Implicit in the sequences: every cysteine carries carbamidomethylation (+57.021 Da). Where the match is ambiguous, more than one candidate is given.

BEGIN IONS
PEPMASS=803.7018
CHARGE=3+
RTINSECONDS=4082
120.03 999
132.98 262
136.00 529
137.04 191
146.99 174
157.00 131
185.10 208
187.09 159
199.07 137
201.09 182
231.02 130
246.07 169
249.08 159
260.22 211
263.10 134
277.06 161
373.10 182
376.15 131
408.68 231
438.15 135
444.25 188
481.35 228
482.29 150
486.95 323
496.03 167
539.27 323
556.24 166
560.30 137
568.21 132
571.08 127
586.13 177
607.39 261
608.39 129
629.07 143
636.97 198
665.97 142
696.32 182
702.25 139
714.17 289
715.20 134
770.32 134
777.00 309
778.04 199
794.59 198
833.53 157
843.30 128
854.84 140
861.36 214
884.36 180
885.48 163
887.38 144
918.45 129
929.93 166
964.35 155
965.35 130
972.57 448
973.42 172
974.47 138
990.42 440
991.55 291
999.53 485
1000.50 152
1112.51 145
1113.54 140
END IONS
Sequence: ESHMTQFEFCLDNYYALLK (prob. 0.99)
Modifications: only the fixed ones
Molecular formula: C109H157N25O33S2
Precursor mass error: +0.8 ppm
Explained intensity: 40%
Source protein: DNA-directed RNA polymerase I subunit RPA190 (RPA190, P10964)
Location: 1060-1078
Species: Saccharomyces cerevisiae
Observed mass: 2408.084 Da
Residues whose order the peaks leave open: E1-F7, A16-L17
Ion assignments:
y1: 146.99
y2: 260.22
y4: 444.25
y5: 607.39
y6: 770.32
y7: 884.36
y8: 999.53
y9: 1112.51
y10 2+: 636.97
b7: 861.36
b8: 990.42
b2-H2O: 199.07
b5-H2O: 568.21
b6-H2O: 696.32
b9-H2O 2+: 560.30
Imm-F: 120.03
Imm-Y: 136.00
y5 isotope: 608.39
b8 isotope: 991.55
y8 isotope: 1000.50

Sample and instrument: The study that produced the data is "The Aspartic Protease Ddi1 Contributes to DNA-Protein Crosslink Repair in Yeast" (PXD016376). Biological source: Saccharomyces cerevisiae. Sample conditions: material: chromatin fraction. Digestion: trypsin. Instrument and fragmentation method: Orbitrap Fusion, HCD. Expect fragment mass errors of up to 0.5 m/z.